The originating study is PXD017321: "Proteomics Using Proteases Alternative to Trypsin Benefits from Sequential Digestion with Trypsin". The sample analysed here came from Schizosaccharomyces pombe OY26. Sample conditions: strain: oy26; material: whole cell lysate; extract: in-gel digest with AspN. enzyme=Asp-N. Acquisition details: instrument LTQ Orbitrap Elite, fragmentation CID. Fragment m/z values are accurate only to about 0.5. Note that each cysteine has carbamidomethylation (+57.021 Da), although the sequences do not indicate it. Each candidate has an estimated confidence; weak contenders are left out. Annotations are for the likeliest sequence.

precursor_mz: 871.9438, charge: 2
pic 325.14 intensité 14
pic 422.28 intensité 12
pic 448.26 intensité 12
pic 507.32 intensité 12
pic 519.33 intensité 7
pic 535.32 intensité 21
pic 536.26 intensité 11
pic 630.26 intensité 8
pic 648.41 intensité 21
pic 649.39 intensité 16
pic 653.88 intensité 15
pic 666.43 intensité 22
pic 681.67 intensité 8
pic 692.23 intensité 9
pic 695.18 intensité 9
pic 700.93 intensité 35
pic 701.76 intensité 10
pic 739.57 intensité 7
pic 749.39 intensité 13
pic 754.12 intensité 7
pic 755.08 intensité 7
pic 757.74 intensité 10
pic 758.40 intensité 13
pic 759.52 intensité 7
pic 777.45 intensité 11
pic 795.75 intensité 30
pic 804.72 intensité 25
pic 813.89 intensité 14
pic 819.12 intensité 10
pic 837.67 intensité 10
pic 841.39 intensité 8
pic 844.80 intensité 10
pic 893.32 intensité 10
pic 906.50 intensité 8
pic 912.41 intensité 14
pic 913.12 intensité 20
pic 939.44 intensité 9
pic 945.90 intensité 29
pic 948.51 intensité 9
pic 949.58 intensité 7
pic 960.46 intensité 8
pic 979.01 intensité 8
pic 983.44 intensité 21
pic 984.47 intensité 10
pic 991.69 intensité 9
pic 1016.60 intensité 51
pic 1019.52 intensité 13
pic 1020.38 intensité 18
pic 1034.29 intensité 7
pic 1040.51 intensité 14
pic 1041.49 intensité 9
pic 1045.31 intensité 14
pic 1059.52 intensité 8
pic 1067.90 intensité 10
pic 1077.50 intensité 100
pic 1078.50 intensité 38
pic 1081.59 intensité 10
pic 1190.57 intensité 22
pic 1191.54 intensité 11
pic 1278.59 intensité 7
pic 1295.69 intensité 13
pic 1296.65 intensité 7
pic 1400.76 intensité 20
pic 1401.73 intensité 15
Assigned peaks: 448.26 = y4 | 519.33 = y5 +A | 777.45 = y7 +EE | 906.50 = y8 +E | 1020.38 = y9 +N | 1077.50 = y10 +G | 1190.57 = y11 +L | 1400.76 = y13 +PL | 700.93 = y13++ | 666.43 = b6 | 1295.69 = b12 | 1059.52 = y10-H2O | 325.14 = b3-H2O | 422.28 = b4-H2O | 535.32 = b5-H2O | 948.51 = b9-H2O | 1278.59 = b12-NH3 | 648.41 = y6 or b6-H2O | 1078.50 = y10 isotope | 1191.54 = y11 isotope | 1296.65 = b12 isotope | 1401.73 = y13 isotope
Proposed sequence: EVNPLLGNEEEAKTTV - 0.99
Molecular formula: C74H123N19O29; Error: -0.2 ppm; Bond coverage: 8 of 15; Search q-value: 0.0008; Protein match: Arginase (aru1, Q10066); Residues: 292-307; Precursor neutral mass: 1741.873 Da; Cleavage: one end was not made by the enzyme; Residues the ladder does not order: E1-N3, P4-L5, K13-V16